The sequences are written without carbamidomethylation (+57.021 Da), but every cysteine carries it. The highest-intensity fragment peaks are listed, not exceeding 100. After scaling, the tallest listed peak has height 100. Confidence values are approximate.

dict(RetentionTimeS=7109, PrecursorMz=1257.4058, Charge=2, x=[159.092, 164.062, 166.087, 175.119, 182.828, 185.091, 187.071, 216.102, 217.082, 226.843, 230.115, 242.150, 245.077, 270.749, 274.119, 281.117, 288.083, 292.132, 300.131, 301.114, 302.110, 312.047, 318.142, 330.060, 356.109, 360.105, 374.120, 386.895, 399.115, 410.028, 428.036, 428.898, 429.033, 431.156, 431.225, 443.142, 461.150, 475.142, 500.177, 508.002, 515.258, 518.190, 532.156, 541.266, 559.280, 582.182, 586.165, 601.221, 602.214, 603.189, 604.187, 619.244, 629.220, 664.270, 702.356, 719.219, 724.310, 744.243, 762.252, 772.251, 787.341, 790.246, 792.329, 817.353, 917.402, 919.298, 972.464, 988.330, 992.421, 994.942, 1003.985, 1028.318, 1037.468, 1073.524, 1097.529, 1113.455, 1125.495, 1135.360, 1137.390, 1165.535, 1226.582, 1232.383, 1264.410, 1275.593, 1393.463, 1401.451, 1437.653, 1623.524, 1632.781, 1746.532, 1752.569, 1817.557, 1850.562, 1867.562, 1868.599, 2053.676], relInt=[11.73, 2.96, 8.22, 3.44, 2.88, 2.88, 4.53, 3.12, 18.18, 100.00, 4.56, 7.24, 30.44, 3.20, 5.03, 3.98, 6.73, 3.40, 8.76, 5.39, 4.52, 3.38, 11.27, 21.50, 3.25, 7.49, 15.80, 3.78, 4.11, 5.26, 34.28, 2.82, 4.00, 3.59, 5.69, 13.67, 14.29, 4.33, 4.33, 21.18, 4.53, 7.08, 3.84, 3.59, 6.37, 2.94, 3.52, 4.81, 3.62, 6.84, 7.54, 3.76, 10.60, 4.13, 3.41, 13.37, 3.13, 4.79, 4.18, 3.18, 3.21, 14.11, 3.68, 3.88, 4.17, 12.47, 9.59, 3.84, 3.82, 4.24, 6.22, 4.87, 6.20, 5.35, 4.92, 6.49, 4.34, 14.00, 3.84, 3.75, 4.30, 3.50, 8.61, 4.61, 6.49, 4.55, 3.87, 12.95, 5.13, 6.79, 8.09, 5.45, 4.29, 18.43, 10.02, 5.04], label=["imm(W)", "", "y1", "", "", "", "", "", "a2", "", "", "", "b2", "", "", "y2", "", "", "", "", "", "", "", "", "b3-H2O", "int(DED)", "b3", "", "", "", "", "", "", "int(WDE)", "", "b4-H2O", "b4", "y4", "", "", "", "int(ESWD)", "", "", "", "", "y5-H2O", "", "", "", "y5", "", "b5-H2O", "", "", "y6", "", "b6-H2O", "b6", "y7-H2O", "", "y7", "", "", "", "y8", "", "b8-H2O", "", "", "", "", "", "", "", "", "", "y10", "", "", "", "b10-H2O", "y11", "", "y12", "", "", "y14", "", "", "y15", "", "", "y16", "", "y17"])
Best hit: DEESWDEDDEESEEADEDGDF, carrying a sodium ion in place of a proton (+21.982 Da) at an undetermined site (probable, 90%)
Neutral mass: 2512.797 Da

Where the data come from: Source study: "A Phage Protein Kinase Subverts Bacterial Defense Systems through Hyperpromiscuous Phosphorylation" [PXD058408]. This one is from Escherichia coli. Experimental condition: material: cells. Proteolysis was carried out with trypsin. Fragmentation type: HCD.